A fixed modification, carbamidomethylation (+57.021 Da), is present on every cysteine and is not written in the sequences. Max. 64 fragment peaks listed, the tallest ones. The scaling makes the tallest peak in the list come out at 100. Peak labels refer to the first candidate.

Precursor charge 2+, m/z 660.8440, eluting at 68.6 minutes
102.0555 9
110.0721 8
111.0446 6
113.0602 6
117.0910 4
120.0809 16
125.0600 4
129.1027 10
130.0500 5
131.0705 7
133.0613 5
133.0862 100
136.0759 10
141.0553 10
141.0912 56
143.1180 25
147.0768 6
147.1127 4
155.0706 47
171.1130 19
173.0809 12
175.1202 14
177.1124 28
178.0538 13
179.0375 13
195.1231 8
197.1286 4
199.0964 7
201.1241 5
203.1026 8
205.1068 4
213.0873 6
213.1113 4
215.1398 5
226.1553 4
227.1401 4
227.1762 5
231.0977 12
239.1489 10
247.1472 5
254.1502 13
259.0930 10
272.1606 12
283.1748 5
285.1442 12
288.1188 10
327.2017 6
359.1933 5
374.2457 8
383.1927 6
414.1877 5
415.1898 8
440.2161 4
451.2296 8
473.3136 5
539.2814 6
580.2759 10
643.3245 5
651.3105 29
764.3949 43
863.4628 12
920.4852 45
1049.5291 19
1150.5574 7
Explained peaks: y1 +R 175.1202 | y3 +FE 451.2296 | y4 +E 580.2759 | y5 +A 651.3105 | y6 +L 764.3949 | y7 +V 863.4628 | y8 +G 920.4852 | y9 +E 1049.5291 | b2 +GL 171.1130 | b3 +T 272.1606 | b3-H2O 254.1502 | b4-H2O 383.1927 | b5-H2O 440.2161 | b6-H2O 539.2814 | a2 143.1180 | TEG internal 288.1188 | Imm-E 102.0555 | Imm-F 120.0809
Best candidate: GLTEGVLAEFER
Conf.: very high, 99%
Modifications: none; Calculated mass: 1319.6721 Da; Precursor error: +1.0 ppm; Share of listed intensity explained: 36%; Backbone bonds with an ion: 9 of 11

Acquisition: Enzyme used for proteolysis: trypsin. Measured on Q Exactive (HCD).